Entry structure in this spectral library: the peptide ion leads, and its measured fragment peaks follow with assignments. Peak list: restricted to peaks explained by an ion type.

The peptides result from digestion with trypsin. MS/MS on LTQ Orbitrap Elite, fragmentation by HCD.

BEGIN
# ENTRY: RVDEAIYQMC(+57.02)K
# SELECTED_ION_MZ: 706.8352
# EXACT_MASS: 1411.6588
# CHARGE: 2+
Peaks
101.07  226 = immonium Q
102.05  91 = immonium E
104.05  150 = immonium M
129.10  999 = y1-H2O
130.09  209 = y1-NH3
133.04  131 = immonium C(cam)
136.08  404 = immonium Y
147.11  393 = y1
289.13  89 = y2-H2O
307.14  379 = y2
371.20  90 = b3
438.19  127 = y3
500.24  75 = b4
543.29  92 = a5
571.29  167 = b5
684.37  364 = b6
819.44  75 = a7
847.43  274 = b7
947.49  132 = a8
975.49  315 = b8
1078.53  172 = a9
1106.53  149 = b9
END
ID confidence: secure